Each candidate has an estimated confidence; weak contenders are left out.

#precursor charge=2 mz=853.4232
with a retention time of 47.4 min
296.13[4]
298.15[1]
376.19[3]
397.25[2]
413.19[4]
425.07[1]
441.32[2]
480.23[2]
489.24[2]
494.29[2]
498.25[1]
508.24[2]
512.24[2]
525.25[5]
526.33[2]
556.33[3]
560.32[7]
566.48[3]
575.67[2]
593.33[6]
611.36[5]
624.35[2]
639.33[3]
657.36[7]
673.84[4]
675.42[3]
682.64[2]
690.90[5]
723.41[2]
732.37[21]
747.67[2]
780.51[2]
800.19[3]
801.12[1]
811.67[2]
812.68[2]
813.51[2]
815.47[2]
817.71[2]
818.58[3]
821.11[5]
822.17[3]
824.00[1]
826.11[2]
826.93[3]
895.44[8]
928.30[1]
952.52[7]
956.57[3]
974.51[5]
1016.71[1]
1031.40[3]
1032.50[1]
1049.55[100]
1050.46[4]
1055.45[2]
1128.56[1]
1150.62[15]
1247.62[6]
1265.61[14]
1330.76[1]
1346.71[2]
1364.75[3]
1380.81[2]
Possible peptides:
* [Formyl]-LTVVDTPGYGDAINSR, 70%
* LT[Formyl]VVDTPGYGDAINSR, 15%
Neutral mass: 1704.832 Da
Explained peaks for the leading candidate:
376.19	y3+
525.25	y10++
556.33	b5+
560.32	y5+
624.35	y12-H2O++
639.33	b6-H2O+
673.84	y13-H2O++
675.42	y6+
732.37	y7+
895.44	y8+
952.52	y9+
956.57	b9-H2O+
974.51	b9+
1049.55	y10+
1050.46	y10+ iso1
1128.56	b11-H2O+
1150.62	y11+
1247.62	y12-H2O+
1265.61	y12+
1364.75	y13+

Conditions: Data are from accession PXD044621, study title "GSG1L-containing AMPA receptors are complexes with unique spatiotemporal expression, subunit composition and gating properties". Source species: Rattus norvegicus. Recorded for this sample: material: brain membranes; extract: affinity purified protein complexes, in-gel tryptic digest. Cleaved with trypsin. The spectra were recorded on LTQ Orbitrap Elite. Fragment tolerance: 0.5 m/z.